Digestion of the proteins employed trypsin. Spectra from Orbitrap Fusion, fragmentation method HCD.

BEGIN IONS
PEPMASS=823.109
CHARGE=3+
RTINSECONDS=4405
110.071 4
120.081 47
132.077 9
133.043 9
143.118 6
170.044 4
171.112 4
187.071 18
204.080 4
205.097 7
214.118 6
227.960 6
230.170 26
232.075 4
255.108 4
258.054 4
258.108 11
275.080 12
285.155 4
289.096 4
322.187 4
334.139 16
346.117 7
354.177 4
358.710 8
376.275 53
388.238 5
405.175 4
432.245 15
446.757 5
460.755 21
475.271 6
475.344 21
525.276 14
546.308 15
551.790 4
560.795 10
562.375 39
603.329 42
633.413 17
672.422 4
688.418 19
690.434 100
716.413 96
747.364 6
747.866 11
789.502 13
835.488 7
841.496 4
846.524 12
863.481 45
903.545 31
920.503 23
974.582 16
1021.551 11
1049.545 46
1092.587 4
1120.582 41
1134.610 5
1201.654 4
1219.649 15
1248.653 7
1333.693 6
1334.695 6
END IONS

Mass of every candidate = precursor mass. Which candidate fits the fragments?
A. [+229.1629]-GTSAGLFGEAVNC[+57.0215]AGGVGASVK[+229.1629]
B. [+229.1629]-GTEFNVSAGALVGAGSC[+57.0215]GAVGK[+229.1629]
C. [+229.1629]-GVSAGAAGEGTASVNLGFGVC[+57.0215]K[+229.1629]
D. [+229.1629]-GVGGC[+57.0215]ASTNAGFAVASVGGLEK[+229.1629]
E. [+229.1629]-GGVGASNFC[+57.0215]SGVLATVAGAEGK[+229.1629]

A. The counts of b and y ions that match are 22 for A, 3 for B, 1 for C, 1 for D and 1 for E.

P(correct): 0.99
Peak labels: 690.43 y5, 716.41 b6, 376.28 y1, 120.08 imm(F), 1049.55 b9, 863.48 b7, 603.33 b5, 1120.58 b10, 562.38 y3, 903.55 y8, 230.17 whole tag, 920.50 b8, 475.34 y2, 688.42 a6, 187.07 internal GE, 633.41 y4, 334.14 internal FGE, 974.58 y9, 1219.65 b11, 546.31 b4, 789.50 y6, 275.08 internal NC[+57.0215], 846.52 y7, 1021.55 a9, 258.11 internal GEA, 133.04 imm(C(cam)), 835.49 a7, 346.12 internal NC[+57.0215]A, 1248.65 y11, 205.10 internal FG, 475.27 b3, 1334.70 b12 iso1, 1333.69 b12, 143.12 internal GL-CO, 214.12 internal VN, 1134.61 y10, 388.24 b2, 289.10 internal C[+57.0215]AG, 1092.59 a10, 204.08 internal C[+57.0215]A-CO, 285.16 internal AVN, 672.42 y5-H2O, 232.08 internal C[+57.0215]A, 171.11 internal GL, 405.18 internal FGEA